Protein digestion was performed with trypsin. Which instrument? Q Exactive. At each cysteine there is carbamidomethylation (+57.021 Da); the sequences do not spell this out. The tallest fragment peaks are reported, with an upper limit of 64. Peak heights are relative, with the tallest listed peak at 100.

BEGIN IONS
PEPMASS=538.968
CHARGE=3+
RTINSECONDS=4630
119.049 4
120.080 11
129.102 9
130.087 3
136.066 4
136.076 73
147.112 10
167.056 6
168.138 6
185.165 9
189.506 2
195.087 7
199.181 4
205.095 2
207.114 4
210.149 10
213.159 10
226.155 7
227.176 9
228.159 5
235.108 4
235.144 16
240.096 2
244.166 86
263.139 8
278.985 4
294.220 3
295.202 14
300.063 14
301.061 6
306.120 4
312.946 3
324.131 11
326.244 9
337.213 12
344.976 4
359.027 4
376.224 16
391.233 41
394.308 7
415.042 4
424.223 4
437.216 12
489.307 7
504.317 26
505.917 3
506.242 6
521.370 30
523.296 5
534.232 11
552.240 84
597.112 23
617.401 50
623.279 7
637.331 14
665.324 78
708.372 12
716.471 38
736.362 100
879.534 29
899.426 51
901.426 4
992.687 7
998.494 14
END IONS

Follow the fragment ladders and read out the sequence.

Since the precursor at m/z 538.968 has charge 3+, its neutral mass is 1613.882 Da.

y series, C-terminal end first, starting from the mass of water plus a proton (19.018):
y1 147.112: +128.094 = K
y2 244.166: +97.054 = P
y3 391.233: +147.067 = F
y4 504.317: +113.084 = L/I
y5 617.401: +113.084 = L/I
y6 716.471: +99.070 = V
y7 879.534: +163.063 = Y
From the last y ion to the whole peptide (MH+): 735.36 = unidentified residues

b ions read from the N-terminal end; the starting point is a proton (1.007):
b2 195.087: +194.080 = maybe G + H; order not shown
b3 324.131: +129.044 = E
b4 437.216: +113.085 = L/I
b5 552.240: +115.024 = D
b6 665.324: +113.084 = L/I
b7 736.362: +71.038 = A
b8 899.426: +163.064 = Y
b9 998.494: +99.068 = V

The steps fix (194.080 Da)ELDLAYVLLFPK, where a mass stands for residues that they leave open. L stands for leucine or isoleucine, which have the same mass.

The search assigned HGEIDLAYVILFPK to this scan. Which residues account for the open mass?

194.080 = HG (calculated 194.080)
Peptide mass: 1613.882 Da (calculated).

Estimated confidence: almost certain, 99%
Marked peaks: F immonium = 120.080; y1-H2O = 129.102; y1-NH3 = 130.087; Y immonium = 136.076; y1 = 147.112; internal VI-CO = 185.165; b2 = 195.087; internal IL-CO = 199.181; internal AY-CO = 207.114; internal VI = 213.159; y2-H2O = 226.155; internal IL = 227.176; internal AY = 235.108; internal YV-CO = 235.144; y2 = 244.166; internal YV = 263.139; b3-H2O = 306.120; b3 = 324.131; internal VIL = 326.244; internal YVI = 376.224; y3 = 391.233; b4 = 437.216; internal YVIL = 489.307; y4 = 504.317; b5-H2O = 534.232; b5 = 552.240; y5 = 617.401; a6 = 637.331; b6 = 665.324; a7 = 708.372; y6 = 716.471; b7 = 736.362; y7 = 879.534; b8 = 899.426; b9 = 998.494